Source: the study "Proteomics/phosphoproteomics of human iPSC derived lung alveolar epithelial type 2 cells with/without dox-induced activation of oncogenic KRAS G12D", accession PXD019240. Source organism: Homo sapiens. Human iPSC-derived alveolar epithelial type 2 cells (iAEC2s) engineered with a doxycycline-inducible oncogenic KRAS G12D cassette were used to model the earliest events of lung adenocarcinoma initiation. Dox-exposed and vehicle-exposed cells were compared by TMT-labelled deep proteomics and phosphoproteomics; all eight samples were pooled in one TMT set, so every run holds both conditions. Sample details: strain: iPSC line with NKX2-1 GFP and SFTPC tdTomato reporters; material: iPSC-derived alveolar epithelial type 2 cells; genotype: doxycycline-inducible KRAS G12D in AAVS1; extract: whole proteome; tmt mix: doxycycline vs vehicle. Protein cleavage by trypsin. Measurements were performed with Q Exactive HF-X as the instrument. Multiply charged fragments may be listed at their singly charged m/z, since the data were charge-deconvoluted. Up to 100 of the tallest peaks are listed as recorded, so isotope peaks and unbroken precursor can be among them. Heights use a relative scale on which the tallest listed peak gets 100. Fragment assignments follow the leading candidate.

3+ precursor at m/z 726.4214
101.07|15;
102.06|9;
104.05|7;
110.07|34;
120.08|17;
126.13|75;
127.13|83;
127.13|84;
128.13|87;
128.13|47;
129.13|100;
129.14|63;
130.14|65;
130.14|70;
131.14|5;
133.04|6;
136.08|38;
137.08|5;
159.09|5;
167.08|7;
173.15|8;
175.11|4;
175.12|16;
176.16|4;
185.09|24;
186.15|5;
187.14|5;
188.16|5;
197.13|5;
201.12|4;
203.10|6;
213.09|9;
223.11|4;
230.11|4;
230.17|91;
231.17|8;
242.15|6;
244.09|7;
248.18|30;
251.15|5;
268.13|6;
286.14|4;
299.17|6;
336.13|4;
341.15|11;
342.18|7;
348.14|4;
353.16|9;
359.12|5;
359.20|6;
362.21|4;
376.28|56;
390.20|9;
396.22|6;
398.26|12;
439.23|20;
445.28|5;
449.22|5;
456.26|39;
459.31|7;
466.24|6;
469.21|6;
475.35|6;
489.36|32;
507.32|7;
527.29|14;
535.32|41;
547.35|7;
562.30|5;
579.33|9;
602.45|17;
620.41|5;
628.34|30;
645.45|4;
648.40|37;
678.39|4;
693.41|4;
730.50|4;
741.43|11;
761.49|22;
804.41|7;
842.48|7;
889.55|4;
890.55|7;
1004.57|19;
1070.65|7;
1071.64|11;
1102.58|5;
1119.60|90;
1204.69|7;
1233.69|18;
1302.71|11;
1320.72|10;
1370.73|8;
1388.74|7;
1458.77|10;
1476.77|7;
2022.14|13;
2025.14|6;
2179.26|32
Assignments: 129.13 -> tag reporter; 230.17 -> cleaved tag; 128.13 -> tag reporter; 127.13 -> tag reporter; 127.13 -> tag reporter; 126.13 -> tag reporter; 130.14 -> tag reporter; 130.14 -> tag reporter; 129.14 -> tag reporter; 376.28 -> y1; 128.13 -> tag reporter; 110.07 -> immonium H; 489.36 -> y2; 602.45 -> y3; 101.07 -> a1; 579.33 -> b5; 353.16 -> b3; 231.17 -> cleaved tag M+1; 1070.65 -> y7; 466.24 -> b4; 562.30 -> b5-NH3; 449.22 -> b4-NH3; 131.14 -> tag reporter; 730.50 -> y4; 336.13 -> b3-NH3
Putative IDs:
* QSHLLLQSSIPDQQLLK[+229.1629]: confident, 99%
Modified residues: a TMT 6/10/11-plex tag on K17
Elemental formula: C94[13C]4H166N25[15N]O29
Precursor error: +0.2 ppm
Matched intensity: 53%
Bonds covered: 8 of 16
Protein: Shootin-1 (SHTN1, A0MZ66)
Position in protein: 248-264
Taxon: Homo sapiens
Order taken from the database: Q1-H3, L6-I10, P11-Q13